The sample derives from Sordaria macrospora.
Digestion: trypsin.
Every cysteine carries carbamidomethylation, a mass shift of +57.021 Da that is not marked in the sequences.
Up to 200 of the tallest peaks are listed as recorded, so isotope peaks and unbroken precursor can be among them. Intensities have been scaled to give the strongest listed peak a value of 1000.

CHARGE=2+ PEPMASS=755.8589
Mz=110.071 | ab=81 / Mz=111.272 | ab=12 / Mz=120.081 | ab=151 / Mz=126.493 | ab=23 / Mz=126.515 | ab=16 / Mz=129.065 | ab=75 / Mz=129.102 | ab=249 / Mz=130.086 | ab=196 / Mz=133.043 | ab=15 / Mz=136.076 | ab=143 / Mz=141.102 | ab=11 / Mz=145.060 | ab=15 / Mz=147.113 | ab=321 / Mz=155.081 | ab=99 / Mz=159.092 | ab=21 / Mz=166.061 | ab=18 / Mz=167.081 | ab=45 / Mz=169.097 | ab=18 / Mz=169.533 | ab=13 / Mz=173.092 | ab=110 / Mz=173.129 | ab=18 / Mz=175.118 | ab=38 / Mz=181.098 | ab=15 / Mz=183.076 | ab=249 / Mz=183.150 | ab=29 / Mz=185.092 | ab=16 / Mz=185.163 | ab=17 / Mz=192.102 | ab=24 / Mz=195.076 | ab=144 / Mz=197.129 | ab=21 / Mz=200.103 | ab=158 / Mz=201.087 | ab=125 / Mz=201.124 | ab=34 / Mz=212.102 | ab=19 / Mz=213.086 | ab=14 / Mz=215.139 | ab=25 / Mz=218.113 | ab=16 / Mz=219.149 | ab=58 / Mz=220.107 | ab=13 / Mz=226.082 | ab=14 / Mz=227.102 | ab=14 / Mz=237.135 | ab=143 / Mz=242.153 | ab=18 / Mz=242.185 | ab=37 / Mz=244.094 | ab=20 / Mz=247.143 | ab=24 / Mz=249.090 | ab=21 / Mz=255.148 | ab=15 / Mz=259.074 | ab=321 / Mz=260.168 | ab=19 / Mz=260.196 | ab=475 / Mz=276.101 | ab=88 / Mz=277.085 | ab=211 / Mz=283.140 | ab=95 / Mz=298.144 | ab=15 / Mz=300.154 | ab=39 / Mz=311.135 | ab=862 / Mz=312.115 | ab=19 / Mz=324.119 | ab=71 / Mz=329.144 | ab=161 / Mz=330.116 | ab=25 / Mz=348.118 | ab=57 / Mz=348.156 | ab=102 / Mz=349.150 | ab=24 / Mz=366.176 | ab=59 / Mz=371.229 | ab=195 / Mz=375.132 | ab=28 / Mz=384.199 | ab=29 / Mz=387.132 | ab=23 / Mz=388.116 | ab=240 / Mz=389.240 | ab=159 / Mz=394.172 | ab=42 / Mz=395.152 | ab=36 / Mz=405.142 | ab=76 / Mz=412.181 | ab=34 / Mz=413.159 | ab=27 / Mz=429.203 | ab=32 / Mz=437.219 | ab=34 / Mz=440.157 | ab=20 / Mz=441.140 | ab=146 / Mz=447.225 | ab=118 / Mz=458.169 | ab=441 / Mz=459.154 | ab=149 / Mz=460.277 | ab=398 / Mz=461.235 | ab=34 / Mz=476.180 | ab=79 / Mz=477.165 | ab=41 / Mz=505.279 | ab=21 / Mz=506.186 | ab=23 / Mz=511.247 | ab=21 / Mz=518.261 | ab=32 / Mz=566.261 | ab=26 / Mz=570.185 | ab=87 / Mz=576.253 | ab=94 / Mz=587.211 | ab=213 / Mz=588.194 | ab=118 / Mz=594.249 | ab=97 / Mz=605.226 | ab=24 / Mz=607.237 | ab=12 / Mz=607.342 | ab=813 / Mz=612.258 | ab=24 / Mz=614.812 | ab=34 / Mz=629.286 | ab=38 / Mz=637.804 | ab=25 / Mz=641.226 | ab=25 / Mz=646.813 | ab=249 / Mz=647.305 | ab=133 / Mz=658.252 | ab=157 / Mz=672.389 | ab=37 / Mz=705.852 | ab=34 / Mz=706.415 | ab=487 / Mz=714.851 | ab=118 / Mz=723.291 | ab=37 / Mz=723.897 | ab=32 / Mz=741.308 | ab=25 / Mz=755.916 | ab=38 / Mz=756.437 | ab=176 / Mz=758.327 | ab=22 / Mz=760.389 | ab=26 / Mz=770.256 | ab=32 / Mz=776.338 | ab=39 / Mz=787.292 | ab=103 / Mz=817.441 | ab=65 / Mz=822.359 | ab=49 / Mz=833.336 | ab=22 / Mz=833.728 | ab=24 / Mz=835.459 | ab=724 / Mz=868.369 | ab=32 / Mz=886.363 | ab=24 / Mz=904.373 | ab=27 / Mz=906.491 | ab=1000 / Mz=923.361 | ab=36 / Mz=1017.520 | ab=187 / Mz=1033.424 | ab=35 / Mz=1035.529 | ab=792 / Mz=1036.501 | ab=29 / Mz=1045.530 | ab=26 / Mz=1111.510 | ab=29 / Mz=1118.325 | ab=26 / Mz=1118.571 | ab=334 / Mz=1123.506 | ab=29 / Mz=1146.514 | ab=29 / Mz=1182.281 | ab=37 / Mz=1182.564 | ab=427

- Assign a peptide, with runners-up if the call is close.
  EAQM(ox)EAEVFAEIK
Assignment confidence: almost certain, 99%

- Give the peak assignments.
  906.491 (y8), 311.135 (b3-H2O), 607.342 (y5), 1035.529 (y9), 835.459 (y7), 706.415 (y6), 260.196 (y2), 458.169 (b4-H2O), 1182.564 (y10), 460.277 (y4), 1118.571 (y10-CH4SO), 147.113 (y1), 259.074 (int(M(ox)E-H2O)), 646.813 (y11-H2O^2), 129.102 (y1-H2O), 183.076 (b2-H2O), 587.211 (b5-H2O), 277.085 (int(M(ox)E)), 130.086 (y1-NH3), 371.229 (y3-H2O), 1017.520 (y9-H2O), 329.144 (b3), 389.240 (y3), 200.103 (int(AQ)), 658.252 (b6-H2O), 120.081 (Imm-F), 459.154 (b4-NH3), 647.305 (y11-NH3^2), 201.087 (b2), 447.225 (int(AEVF)), 588.194 (b5-NH3), 173.092 (a2), 787.292 (b7-H2O), 348.156 (int(FAE)), 276.101 (int(QM(ox))), 476.180 (b4), 405.142 (int(QM(ox)E)), 817.441 (y7-H2O), 219.149 (int(VF-CO)), 477.165 (int(M(ox)EAE)), 300.154 (int(AEV)), 242.185 (y2-H2O), 1033.424 (b9-H2O), 412.181 (b4-CH4SO), 461.235 (int(FAEI)), 904.373 (b8), 741.308 (b7-CH4SO), 886.363 (b8-H2O), 247.143 (int(VF)), 605.226 (b5), 612.258 (b6-CH4SO), 387.132 (int(QM(ox)E-H2O)), 249.090 (int(M(ox)E-CO)), 312.115 (b3-NH3)

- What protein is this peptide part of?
  Class E vacuolar protein-sorting machinery protein HSE1 (SMACR_03471, A0A8S8ZXP3), residues 308 to 320.